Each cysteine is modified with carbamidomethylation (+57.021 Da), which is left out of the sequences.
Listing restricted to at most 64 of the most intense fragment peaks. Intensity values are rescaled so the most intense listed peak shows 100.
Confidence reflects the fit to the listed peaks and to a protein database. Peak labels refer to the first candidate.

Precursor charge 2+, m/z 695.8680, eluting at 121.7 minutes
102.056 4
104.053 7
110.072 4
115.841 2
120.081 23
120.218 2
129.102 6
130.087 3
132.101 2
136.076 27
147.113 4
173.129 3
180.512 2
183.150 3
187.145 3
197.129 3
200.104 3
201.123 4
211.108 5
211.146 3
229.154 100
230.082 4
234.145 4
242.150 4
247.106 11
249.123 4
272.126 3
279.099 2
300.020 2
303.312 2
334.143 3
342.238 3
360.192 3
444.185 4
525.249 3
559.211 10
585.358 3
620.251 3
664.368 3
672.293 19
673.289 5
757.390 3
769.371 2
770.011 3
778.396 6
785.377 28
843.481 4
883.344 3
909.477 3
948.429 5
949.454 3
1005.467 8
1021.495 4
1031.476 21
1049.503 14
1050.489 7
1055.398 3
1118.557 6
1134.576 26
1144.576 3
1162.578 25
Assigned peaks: 132.10 [y1]; 136.08 [immonium Y]; 211.15 [y2-H2O]; 229.15 [y2]; 342.24 [y3]; 444.19 [b4]; 525.25 [b9 2+]; 559.21 [b5]; 672.29 [b6]; 785.38 [b7]; 1031.48 [b9-H2O]; 1134.58 [a10]; 1162.58 [b10]
Sequence: RDGDDLIYTLPL [0.99]
Elemental formula: C62H99N15O21; Mass error: +5.4 ppm; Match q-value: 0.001; Observed mass: 1389.721 Da; Order taken from the database: R1-D4, Y8-T9

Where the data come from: Enzyme used for proteolysis: trypsin. The experiment used HCD for fragmentation.